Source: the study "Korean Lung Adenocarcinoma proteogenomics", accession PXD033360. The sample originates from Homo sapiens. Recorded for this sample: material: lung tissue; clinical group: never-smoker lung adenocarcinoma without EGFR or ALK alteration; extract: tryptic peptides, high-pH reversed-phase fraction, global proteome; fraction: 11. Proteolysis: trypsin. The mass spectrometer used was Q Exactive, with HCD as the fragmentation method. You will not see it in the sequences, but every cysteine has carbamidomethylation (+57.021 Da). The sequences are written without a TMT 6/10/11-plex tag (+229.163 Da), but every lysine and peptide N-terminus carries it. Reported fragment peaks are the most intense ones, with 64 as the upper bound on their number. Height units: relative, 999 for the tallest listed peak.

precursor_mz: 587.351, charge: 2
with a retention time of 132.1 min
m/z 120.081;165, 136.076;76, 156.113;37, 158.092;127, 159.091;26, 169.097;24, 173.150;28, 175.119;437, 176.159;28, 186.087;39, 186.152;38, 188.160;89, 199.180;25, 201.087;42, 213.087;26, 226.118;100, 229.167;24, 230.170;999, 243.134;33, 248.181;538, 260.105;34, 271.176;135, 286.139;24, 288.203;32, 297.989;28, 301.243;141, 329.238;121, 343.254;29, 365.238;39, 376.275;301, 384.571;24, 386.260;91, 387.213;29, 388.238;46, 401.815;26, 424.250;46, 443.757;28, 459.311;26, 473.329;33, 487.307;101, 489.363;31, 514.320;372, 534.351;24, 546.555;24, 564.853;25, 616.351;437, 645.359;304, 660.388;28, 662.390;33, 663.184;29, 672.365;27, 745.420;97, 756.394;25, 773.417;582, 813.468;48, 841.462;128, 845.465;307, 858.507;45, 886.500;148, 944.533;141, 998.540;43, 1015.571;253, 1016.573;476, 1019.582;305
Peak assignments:
m/z 230.170: cleaved tag
m/z 773.417: b5
m/z 175.119: y1
m/z 514.320: b3
m/z 845.465: y7
m/z 645.359: b4
m/z 886.500: b6
m/z 301.243: a1
m/z 271.176: y2-NH3
m/z 158.092: y1-NH3
m/z 329.238: b1
m/z 745.420: a5
m/z 386.260: b2
m/z 858.507: a6
m/z 288.203: y2
m/z 660.388: y5
m/z 756.394: b5-NH3
Potential peptides:
1. VGQMQILR, probability 99%
Elemental formula: C48[13C]4H93N14[15N]O13S; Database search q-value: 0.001; Protein match: WASH complex subunit 5 (WASHC5, Q12768); Residues: 951-958; Observed mass: 1172.687 Da; Residues whose order the peaks leave open: none